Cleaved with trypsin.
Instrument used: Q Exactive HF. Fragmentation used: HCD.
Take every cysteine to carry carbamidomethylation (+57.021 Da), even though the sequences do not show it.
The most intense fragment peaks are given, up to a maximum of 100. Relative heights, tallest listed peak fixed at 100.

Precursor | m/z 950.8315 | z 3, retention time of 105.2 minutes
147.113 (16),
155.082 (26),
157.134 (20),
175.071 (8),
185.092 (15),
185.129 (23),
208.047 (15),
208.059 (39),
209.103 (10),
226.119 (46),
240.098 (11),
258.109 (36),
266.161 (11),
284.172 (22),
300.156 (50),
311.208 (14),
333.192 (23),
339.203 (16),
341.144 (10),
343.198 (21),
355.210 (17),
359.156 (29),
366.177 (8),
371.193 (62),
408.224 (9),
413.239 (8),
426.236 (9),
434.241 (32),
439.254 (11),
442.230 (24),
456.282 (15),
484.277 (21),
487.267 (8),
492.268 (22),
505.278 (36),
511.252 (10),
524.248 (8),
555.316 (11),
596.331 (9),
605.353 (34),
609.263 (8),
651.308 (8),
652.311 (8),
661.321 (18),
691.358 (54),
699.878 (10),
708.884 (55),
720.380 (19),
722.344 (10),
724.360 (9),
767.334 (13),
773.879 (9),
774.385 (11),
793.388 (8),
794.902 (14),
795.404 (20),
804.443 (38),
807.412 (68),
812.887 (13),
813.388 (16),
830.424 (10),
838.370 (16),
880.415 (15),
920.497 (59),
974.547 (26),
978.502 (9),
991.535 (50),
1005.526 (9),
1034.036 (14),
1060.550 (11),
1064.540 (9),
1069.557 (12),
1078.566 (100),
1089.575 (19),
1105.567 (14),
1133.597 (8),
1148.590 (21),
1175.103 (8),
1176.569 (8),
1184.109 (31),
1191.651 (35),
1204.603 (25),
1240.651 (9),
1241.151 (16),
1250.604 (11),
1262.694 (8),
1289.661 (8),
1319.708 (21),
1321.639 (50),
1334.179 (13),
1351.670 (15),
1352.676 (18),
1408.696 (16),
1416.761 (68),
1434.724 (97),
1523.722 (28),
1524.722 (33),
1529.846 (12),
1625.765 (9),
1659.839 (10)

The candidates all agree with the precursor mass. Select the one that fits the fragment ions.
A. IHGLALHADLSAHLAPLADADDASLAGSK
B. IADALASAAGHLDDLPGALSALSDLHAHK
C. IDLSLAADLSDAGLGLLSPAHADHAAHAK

B, which is IADALASAAGHLDDLPGALSALSDLHAHK. Matches (b and y ions) = 2 for A, 35 for B and 3 for C.

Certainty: 0.99
Peaks accounted for: 1078.566 = y_10, 1434.724 = b_15, 807.412 = y_7, 1416.761 = y_14, 371.193 = b_4, 920.497 = y_8, 708.884 = y_14^2, 300.156 = b_3, 1321.639 = b_14, 991.535 = y_9, 226.119 = int. PGA, 258.109 = int. ADA, 1191.651 = y_11, 605.353 = y_5, 1184.109 = y_24^2, 155.082 = int. PG, 185.129 = b_2, 492.268 = y_4, 284.172 = y_2, 1148.590 = y_23^2, 343.198 = a_4, 484.277 = b_5, 1319.708 = y_13, 795.404 = b_17^2 isotope, 157.134 = a_2, 720.380 = y_6, 661.321 = b_14^2, 355.210 = y_3, 147.113 = y_1, 1241.151 = y_25^2 isotope, 339.203 = int. LPGA, 456.282 = a_5, 1034.036 = y_20^2, 794.902 = b_17^2, 1069.557 = y_21^2, 1529.846 = y_15, 1060.550 = y_10-H2O, 266.161 = y_2-H2O, 555.316 = b_6, 699.878 = y_14-H2O^2, 209.103 = int. HA, 830.424 = b_18^2, 1659.839 = b_18, 978.502 = b_11, 1005.526 = y_19^2, 1240.651 = y_25^2, 596.331 = y_11^2, 426.236 = int. PGALS, 487.267 = y_9-H2O^2, 1262.694 = y_12, 366.177 = int. HLD, 1175.103 = y_24-H2O^2